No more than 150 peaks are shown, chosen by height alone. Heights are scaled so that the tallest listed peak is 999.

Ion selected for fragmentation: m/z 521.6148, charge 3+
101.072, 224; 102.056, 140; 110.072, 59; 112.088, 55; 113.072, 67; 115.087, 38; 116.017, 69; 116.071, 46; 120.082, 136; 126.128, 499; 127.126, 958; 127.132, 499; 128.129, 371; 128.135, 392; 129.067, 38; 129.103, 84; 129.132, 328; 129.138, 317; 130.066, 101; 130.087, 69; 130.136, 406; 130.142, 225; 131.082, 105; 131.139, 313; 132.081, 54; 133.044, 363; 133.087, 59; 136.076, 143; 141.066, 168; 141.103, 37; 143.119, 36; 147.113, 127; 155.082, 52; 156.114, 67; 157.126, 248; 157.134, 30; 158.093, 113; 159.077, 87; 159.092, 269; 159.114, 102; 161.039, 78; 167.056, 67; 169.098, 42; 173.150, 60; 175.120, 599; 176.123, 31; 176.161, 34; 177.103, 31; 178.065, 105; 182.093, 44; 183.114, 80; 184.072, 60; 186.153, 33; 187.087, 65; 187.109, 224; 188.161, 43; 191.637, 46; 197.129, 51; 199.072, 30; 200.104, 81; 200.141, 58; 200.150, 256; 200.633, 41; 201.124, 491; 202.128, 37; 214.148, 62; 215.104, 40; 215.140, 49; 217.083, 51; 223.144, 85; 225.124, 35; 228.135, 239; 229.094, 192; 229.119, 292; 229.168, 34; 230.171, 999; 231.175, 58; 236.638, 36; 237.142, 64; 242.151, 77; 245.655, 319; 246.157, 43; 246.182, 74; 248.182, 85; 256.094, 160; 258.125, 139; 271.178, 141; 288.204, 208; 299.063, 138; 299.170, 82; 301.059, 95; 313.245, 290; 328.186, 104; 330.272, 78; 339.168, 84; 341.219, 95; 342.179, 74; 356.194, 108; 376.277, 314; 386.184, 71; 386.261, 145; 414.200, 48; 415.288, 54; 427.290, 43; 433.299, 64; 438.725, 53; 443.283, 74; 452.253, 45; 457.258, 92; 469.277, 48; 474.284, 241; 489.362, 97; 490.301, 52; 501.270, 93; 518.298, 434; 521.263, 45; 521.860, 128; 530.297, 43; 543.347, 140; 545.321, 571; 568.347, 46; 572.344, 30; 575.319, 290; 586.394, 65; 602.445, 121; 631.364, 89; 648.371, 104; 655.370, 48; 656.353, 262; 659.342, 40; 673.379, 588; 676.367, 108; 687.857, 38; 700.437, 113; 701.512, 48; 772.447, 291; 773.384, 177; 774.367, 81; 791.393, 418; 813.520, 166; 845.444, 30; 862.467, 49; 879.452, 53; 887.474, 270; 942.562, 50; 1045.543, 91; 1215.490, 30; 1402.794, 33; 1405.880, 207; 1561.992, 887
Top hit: C[Carbamidomethyl]K[TMT6plex]GTDVQAWIR - very strong
PTMs: carbamidomethylation on C1 and a TMT 6/10/11-plex tag on K2 | Mass error: -0.8 ppm | Backbone bonds with an ion: 10 of 10 | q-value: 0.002 | Species: Gallus gallus | Measured neutral mass: 1561.823 Da | Order not fixed by the main ion series: none
Ion assignments: 230.171 cleaved tag, 127.126 tag reporter, 175.120 y1, 673.379 y5, 545.321 y4, 126.128 tag reporter, 127.132 tag reporter, 518.298 b2, 791.393 b5, 130.136 tag reporter, 128.135 tag reporter, 128.129 tag reporter, 133.044 a1, 129.132 tag reporter, 129.138 tag reporter, 131.139 tag reporter, 772.447 y6, 575.319 b3, 887.474 y7, 159.092 imm(W), 656.353 y5-17, 474.284 y3, 130.142 tag reporter, 101.072 imm(Q), 288.204 y2, 773.384 b5-18, 271.178 y2-17, 158.093 y1-17, 676.367 b4, 648.371 a4, 501.270 b2-17, 457.258 y3-17, 1045.543 y9, 631.364 int. K[TMT6plex]GTD, 299.170 int. VQA, 774.367 b5-17, 386.184 int. QAW, 231.175 cleaved tag+i, 112.088 imm(R-17), 490.301 a2, 414.200 int. DVQA, 659.342 b4-17, 1402.794 y10, 176.123 y1+i

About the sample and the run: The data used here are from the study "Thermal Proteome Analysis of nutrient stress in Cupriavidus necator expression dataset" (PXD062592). Sample species: Cupriavidus necator H16. Conditions of this sample: strain: H16; material: cells. Proteolytic enzyme: trypsin. Note that the instrument was Q Exactive. These are deconvoluted peaks, so an ion of higher charge, the precursor included, can appear at its 1+ m/z.